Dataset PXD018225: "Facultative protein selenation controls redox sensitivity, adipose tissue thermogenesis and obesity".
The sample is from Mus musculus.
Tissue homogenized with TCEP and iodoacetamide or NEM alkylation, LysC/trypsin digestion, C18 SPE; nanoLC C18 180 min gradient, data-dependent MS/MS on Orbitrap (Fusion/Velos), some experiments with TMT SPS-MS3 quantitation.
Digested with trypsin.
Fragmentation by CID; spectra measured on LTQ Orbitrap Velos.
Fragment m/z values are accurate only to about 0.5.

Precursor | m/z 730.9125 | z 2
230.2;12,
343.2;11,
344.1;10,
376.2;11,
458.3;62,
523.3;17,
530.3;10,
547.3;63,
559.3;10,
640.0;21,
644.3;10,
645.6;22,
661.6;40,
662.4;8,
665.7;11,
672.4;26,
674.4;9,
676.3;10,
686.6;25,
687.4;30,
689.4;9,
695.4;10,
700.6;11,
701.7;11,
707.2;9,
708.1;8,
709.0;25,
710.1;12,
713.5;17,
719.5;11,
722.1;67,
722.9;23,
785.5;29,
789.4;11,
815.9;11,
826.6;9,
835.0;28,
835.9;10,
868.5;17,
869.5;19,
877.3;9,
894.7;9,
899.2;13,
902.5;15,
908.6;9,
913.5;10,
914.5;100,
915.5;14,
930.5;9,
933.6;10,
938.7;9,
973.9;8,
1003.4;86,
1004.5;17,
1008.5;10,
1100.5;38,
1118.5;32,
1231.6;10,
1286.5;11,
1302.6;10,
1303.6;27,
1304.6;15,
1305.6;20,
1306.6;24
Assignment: (+229.16)-LDTLLEWWR
Est. probability: 99%
PTMs: a TMT 6/10/11-plex tag on the N-terminus | Elemental formula: C67[13C]4H106N15[15N]O17 | Theoretical neutral mass: 1459.8026 Da | Precursor mass error: +5.3 ppm | Cleavages seen: 8 of 8 | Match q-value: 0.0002 | Protein match: Transmembrane protein 168 (Tmem168, Q91VX9) | Location: 522-530 | Protein's organism: Mus musculus
Peak assignments:
ion	m/z
b1	343.2
b2	458.3
y3	547.3
b3	559.3
b4	672.4
y4	676.3
precursor-H2O++	722.1
b5	785.5
y5	789.4
y6	902.5
b6	914.5
b6 iso1	915.5
y7	1003.4
y7 iso1	1004.5
b7	1100.5
y8	1118.5
b8	1286.5